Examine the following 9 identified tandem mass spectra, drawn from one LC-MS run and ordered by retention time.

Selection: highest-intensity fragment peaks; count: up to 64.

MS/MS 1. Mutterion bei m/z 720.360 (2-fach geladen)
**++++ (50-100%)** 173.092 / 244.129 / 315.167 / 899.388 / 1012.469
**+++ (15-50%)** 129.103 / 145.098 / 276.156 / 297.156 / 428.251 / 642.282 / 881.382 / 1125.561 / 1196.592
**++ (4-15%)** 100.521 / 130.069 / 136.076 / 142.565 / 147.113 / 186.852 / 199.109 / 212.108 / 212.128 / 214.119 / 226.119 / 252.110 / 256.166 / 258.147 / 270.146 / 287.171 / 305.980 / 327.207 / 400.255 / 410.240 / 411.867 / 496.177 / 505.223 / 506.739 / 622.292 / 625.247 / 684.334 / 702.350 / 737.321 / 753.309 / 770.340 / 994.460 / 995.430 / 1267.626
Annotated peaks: [(129.103, "y1-H2O+"), (145.098, "a2+"), (147.113, "y1+"), (173.092, "b2+"), (214.119, "internal AAA"), (226.119, "b3-H2O+"), (244.129, "b3+"), (252.110, "internal HN"), (256.166, "internal AAI"), (258.147, "y2-H2O+"), (276.156, "y2+"), (287.171, "a4+"), (297.156, "b4-H2O+"), (315.167, "b4+"), (400.255, "a5+"), (410.240, "b5-H2O+"), (428.251, "b5+"), (496.177, "internal HNDE"), (505.223, "y4+"), (506.739, "y8++"), (642.282, "y5+"), (753.309, "y6-NH3+"), (770.340, "y6+"), (881.382, "y7-H2O+"), (899.388, "y7+"), (994.460, "y8-H2O+"), (1012.469, "y8+"), (1125.561, "y9+"), (1196.592, "y10+"), (1267.626, "y11+")]
Proposed peptide: TAAAIIEQHNDEK (prob. 99%)
Chemical formula: C60H98N18O23
Bonds covered: 10 of 12
Protein match: Proline--tRNA ligase 1 (proS1, Q18CD2)
Location: 446-458
Neutral mass: 1438.705 Da

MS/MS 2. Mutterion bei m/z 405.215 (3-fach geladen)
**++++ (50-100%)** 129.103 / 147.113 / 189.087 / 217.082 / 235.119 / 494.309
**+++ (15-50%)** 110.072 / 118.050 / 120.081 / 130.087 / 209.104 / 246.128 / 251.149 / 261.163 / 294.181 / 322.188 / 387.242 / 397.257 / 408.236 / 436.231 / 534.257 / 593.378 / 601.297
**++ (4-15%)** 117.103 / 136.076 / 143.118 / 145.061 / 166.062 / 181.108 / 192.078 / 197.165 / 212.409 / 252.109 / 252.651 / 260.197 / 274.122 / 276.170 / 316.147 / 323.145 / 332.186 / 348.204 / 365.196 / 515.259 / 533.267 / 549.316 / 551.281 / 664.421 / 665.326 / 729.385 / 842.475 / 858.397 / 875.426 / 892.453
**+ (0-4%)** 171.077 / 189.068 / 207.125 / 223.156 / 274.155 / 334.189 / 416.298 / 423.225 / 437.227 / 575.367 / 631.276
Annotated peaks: [(110.072, "immonium H"), (120.081, "immonium F"), (129.103, "y1-H2O+"), (130.087, "y1-NH3+"), (147.113, "y1+"), (276.170, "y2-H2O+"), (294.181, "y2+"), (322.188, "b3+"), (323.145, "internal AHN"), (332.186, "b6++"), (365.196, "internal HNI"), (408.236, "a4+"), (423.225, "y3+"), (436.231, "b4+"), (515.259, "y8++"), (549.316, "b5+"), (551.281, "y4+"), (665.326, "y5+"), (875.426, "y7-NH3+"), (892.453, "y7+")]
Proposed peptide: LAHNINQEFK (prob. 99%)
Chemical formula: C54H84N16O16
Bonds covered: 8 of 9
Protein match: 6-phospho-beta-glucosidase, bglA3 (bglA3, Q184T3)
Location: 222-231
Neutral mass: 1212.623 Da

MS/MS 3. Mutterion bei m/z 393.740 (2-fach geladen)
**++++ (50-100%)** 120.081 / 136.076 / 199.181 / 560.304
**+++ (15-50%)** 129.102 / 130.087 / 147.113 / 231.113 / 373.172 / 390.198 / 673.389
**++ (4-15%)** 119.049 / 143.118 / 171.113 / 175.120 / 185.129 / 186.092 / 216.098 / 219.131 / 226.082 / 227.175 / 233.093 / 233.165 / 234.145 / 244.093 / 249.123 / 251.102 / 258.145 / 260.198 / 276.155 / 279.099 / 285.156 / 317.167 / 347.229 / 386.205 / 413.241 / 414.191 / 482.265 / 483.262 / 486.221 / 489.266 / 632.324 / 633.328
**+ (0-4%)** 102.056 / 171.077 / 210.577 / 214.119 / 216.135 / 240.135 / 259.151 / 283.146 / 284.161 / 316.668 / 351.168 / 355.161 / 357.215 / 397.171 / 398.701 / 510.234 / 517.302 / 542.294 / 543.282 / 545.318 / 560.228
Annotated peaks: [(102.056, "immonium E"), (129.102, "y1-H2O+"), (130.087, "y1-NH3+"), (143.118, "internal AV-CO"), (147.113, "y1+"), (171.113, "internal AV"), (185.129, "internal IA"), (199.181, "a2+"), (214.119, "internal VN"), (216.098, "internal NE-CO"), (226.082, "internal NE-H2O"), (227.175, "b2+"), (244.093, "internal NE"), (258.145, "y2-H2O+"), (276.155, "y2+"), (285.156, "internal AVN"), (373.172, "y3-NH3+"), (390.198, "y3+"), (489.266, "y4+"), (542.294, "y5-H2O+"), (543.282, "y5-NH3+"), (560.304, "y5+"), (673.389, "y6+")]
Proposed peptide: LIAVNEK (prob. 99%)
Chemical formula: C35H63N9O11
Bonds covered: 6 of 6
Protein match: Phosphoglucosamine mutase (glmM, Q18CL0)
Location: 246-252
Neutral mass: 785.465 Da

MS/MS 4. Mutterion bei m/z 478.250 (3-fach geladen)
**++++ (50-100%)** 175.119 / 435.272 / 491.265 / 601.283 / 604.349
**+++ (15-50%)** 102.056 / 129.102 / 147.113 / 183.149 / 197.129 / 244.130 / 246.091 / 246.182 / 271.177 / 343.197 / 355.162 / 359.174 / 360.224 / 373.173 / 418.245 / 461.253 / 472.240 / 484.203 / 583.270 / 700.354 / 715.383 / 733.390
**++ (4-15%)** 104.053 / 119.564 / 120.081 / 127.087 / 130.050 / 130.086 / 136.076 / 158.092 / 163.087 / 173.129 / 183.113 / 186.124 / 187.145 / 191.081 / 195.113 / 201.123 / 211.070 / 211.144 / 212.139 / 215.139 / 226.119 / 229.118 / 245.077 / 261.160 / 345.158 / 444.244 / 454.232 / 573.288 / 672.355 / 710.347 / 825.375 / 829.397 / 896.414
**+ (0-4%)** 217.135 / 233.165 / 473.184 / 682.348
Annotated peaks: [(102.056, "immonium E"), (104.053, "immonium M"), (129.102, "y1-H2O+"), (130.086, "y1-NH3+"), (147.113, "y1+"), (201.123, "internal EV-CO"), (226.119, "b2-H2O+"), (229.118, "internal EV"), (244.130, "b2+"), (245.077, "internal DE"), (246.091, "internal MN"), (246.182, "y2+"), (343.197, "y3-NH3+"), (345.158, "internal MNV"), (355.162, "b3-H2O+"), (359.174, "internal IMN"), (360.224, "y3+"), (373.173, "b3+"), (444.244, "a4+"), (454.232, "b4-H2O+"), (472.240, "b4+"), (491.265, "y4+"), (573.288, "a5+"), (583.270, "b5-H2O+"), (601.283, "b5+"), (604.349, "y5+"), (672.355, "a6+"), (682.348, "b6-H2O+"), (700.354, "b6+"), (715.383, "y6-H2O+"), (733.390, "y6+"), (829.397, "b7+")]
Proposed peptide: KDEVEVEIMNVK (prob. 99%)
Chemical formula: C61H105N15O22S
Bonds covered: 10 of 11
Protein match: Universal stress protein A (UspA) (CD630_08120, Q18A09)
Location: 29-40
Neutral mass: 1431.728 Da

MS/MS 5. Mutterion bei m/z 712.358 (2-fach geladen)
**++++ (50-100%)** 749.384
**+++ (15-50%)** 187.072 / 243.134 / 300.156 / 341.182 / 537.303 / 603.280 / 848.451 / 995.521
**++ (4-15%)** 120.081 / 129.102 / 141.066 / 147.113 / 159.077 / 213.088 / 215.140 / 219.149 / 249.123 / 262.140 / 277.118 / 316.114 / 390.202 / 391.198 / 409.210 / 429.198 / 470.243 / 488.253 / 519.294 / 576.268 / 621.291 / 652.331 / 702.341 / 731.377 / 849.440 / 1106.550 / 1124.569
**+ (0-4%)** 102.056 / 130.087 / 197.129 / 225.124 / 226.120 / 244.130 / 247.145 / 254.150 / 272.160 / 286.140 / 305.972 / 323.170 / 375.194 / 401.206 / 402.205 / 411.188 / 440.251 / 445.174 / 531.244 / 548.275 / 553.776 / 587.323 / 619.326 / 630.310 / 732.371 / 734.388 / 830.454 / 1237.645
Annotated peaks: [(102.056, "immonium E"), (120.081, "immonium F"), (129.102, "y1-H2O+"), (130.087, "y1-NH3+"), (147.113, "y1+"), (159.077, "a2+"), (187.072, "b2+"), (197.129, "internal VP"), (213.088, "internal PD"), (215.140, "internal EL-CO"), (219.149, "internal FV-CO"), (225.124, "internal EL-H2O"), (243.134, "internal EL"), (244.130, "y2-H2O+"), (247.145, "internal FV"), (249.123, "internal EF-CO"), (262.140, "y2+"), (272.160, "a3+"), (277.118, "internal EF"), (300.156, "b3+"), (341.182, "internal PDK"), (375.194, "y6++"), (390.202, "internal LEF"), (391.198, "y3-H2O+"), (401.206, "a4+"), (409.210, "y3+"), (411.188, "b4-H2O+"), (429.198, "b4+"), (440.251, "internal VPDK"), (488.253, "internal PDKF"), (519.294, "y4-H2O+"), (537.303, "y4+"), (548.275, "a5+"), (553.776, "y9-H2O++"), (576.268, "b5+"), (603.280, "internal PDKFD"), (619.326, "y10++"), (652.331, "y5+"), (731.377, "y6-H2O+"), (749.384, "y6+"), (848.451, "y7+"), (995.521, "y8+"), (1106.550, "y9-H2O+"), (1124.569, "y9+"), (1237.645, "y10+")]
Proposed peptide: GELEFVPDKFDK (prob. 99%)
Chemical formula: C66H98N14O21
Bonds covered: 10 of 11
Protein match: Valine--tRNA ligase (valS, Q180A1)
Location: 381-392
Neutral mass: 1422.701 Da

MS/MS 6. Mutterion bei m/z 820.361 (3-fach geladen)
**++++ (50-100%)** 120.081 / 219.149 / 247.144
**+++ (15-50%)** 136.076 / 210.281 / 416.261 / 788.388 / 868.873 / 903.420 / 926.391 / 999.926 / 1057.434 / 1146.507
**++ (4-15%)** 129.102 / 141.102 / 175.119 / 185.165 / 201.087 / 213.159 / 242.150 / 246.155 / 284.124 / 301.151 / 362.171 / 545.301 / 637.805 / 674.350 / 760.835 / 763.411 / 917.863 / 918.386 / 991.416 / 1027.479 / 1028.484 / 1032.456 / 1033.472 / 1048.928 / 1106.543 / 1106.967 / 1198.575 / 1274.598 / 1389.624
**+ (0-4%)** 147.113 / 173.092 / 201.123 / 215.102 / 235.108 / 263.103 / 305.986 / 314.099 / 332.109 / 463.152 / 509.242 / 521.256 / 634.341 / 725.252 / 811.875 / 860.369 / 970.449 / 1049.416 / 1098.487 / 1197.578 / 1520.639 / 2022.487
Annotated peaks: [(120.081, "immonium F"), (175.119, "y1+"), (215.102, "internal VD"), (219.149, "a2+"), (235.108, "internal DF-CO"), (242.150, "internal GIA"), (246.155, "y2+"), (247.144, "b2+"), (263.103, "internal DF"), (314.099, "internal DSE-H2O"), (332.109, "internal DSE"), (362.171, "internal FVD"), (416.261, "y4+"), (463.152, "internal DSEM"), (509.242, "internal FVDF"), (545.301, "y5+"), (637.805, "y11++"), (674.350, "y6+"), (760.835, "y13++"), (788.388, "y7+"), (860.369, "y15-NH3++"), (868.873, "y15++"), (903.420, "y8+"), (917.863, "y16-NH3++"), (926.391, "y16++"), (991.416, "y17-NH3++"), (999.926, "y17++"), (1032.456, "y9+"), (1048.928, "y18-NH3++"), (1057.434, "y18++"), (1106.967, "y19++"), (1146.507, "y10+"), (1274.598, "y11+"), (1389.624, "y12+")]
Proposed peptide: VFVDFDSEMDKNEDNEEGIAR (prob. 99%)
Chemical formula: C103H155N27O41S
Bonds covered: 17 of 20
Protein match: endopeptidase La (CD630_05640, Q189A7)
Location: 405-425
Neutral mass: 2458.061 Da

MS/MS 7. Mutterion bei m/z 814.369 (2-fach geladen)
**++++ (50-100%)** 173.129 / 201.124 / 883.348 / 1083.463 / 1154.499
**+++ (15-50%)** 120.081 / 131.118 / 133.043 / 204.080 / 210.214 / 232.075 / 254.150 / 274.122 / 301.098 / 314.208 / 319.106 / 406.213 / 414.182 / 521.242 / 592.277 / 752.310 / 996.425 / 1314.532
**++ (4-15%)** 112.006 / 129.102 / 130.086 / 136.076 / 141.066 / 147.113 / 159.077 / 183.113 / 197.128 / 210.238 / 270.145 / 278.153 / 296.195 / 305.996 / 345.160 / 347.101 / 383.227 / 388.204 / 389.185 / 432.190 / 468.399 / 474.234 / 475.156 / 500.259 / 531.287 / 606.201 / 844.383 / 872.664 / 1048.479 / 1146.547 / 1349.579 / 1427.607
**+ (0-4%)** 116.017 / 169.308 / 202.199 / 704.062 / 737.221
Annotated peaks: [(129.102, "y1-H2O+"), (130.086, "y1-NH3+"), (133.043, "immonium C(cam)"), (141.066, "internal AS-H2O"), (147.113, "y1+"), (159.077, "internal AS"), (173.129, "a2+"), (183.113, "b2-H2O+"), (201.124, "b2+"), (204.080, "internal C(cam)A-CO"), (232.075, "internal C(cam)A"), (274.122, "internal IC(cam)"), (278.153, "y2+"), (296.195, "b3-H2O+"), (301.098, "internal C(cam)AS-H2O"), (314.208, "b3+"), (319.106, "internal C(cam)AS"), (345.160, "internal IC(cam)A"), (347.101, "internal C(cam)AD"), (388.204, "y3-H2O+"), (389.185, "y3-NH3+"), (406.213, "y3+"), (432.190, "internal IC(cam)AS"), (474.234, "b4+"), (521.242, "y4+"), (592.277, "y5+"), (752.310, "y6+"), (883.348, "y7+"), (996.425, "y8+"), (1083.463, "y9+"), (1154.499, "y10+"), (1314.532, "y11+"), (1427.607, "y12+")]
Proposed peptide: SIIC(cam)ASIMC(cam)ADQMK (prob. 99%)
Chemical formula: C65H114N18O22S4
Bonds covered: 12 of 13
Protein match: Ribulose-phosphate 3-epimerase (rpe, Q185J4)
Location: 2-15
Neutral mass: 1626.723 Da

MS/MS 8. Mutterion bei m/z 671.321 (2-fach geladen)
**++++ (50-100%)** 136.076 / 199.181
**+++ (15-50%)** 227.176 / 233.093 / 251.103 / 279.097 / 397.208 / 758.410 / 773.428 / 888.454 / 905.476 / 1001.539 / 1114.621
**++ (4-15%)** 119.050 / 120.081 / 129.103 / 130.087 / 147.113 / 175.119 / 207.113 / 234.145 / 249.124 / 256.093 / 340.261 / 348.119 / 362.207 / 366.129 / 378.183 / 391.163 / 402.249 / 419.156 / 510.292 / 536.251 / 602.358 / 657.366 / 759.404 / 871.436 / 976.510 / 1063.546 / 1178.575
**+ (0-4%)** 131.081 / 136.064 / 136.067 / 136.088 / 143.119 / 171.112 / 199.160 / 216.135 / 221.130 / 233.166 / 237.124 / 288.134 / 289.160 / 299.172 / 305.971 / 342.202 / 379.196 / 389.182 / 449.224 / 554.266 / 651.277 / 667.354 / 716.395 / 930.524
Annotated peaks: [(120.081, "immonium F"), (129.103, "y1-H2O+"), (130.087, "y1-NH3+"), (136.076, "immonium Y"), (147.113, "y1+"), (216.135, "y2-H2O+"), (221.130, "internal FT-CO"), (234.145, "y2+"), (249.124, "internal FT"), (251.103, "a2+"), (279.097, "b2+"), (348.119, "b3-H2O+"), (362.207, "internal TFI"), (366.129, "b3+"), (379.196, "y3-H2O+"), (397.208, "y3+"), (419.156, "b4-H2O+"), (510.292, "y4+"), (657.366, "y5+"), (758.410, "y6+"), (888.454, "y7-NH3+"), (905.476, "y7+"), (976.510, "y8+"), (1063.546, "y9+"), (1178.575, "y10+")]
Proposed peptide: YDSAFTFIYSK (prob. 99%)
Chemical formula: C65H88N12O19
Bonds covered: 10 of 10
Protein match: tRNA-2-methylthio-N(6)-dimethylallyladenosine synthase (miaB, Q187U6)
Location: 365-375
Neutral mass: 1340.627 Da

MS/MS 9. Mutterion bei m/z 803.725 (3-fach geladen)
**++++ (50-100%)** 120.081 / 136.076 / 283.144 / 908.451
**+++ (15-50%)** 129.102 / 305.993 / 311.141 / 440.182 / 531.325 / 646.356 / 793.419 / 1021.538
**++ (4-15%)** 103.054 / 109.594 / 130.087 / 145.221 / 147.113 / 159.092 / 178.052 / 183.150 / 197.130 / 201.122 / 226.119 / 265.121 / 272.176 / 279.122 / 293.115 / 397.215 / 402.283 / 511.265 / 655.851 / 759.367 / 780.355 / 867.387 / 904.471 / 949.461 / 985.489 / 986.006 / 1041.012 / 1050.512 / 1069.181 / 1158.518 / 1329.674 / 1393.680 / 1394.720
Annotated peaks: [(120.081, "immonium F"), (129.102, "y1-H2O+"), (130.087, "y1-NH3+"), (136.076, "immonium Y"), (147.113, "y1+"), (265.121, "internal YE-CO"), (283.144, "a2+"), (293.115, "internal YE"), (311.141, "b2+"), (397.215, "y6++"), (402.283, "y3+"), (440.182, "b3+"), (511.265, "y8++"), (531.325, "y4+"), (646.356, "y5+"), (793.419, "y6+"), (908.451, "y7+"), (985.489, "y17++"), (1021.538, "y8+"), (1041.012, "y18-H2O++"), (1393.680, "y12+")]
Proposed peptide: FYEYGIDKDSGLIDFDEVRK (prob. 99%)
Chemical formula: C110H161N25O36
Bonds covered: 10 of 19
Protein match: Serine hydroxymethyltransferase (glyA, Q183G0)
Location: 139-158
Neutral mass: 2408.153 Da

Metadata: The sample originates from Clostridioides difficile 630. Spore protein pellets in 8 M urea/100 mM NH4HCO3, sonicated, reduced (TCEP), alkylated (iodoacetamide), digested with Lys-C then trypsin, C18 desalted; nLC-1000 coupled to Q Exactive HF, DDA. Experimental condition: strain: 630; material: spores; extract: total spore proteins, urea 8 M. Proteolysis was carried out with trypsin. Tandem mass spectra were obtained on Q Exactive HF by means of HCD fragmentation.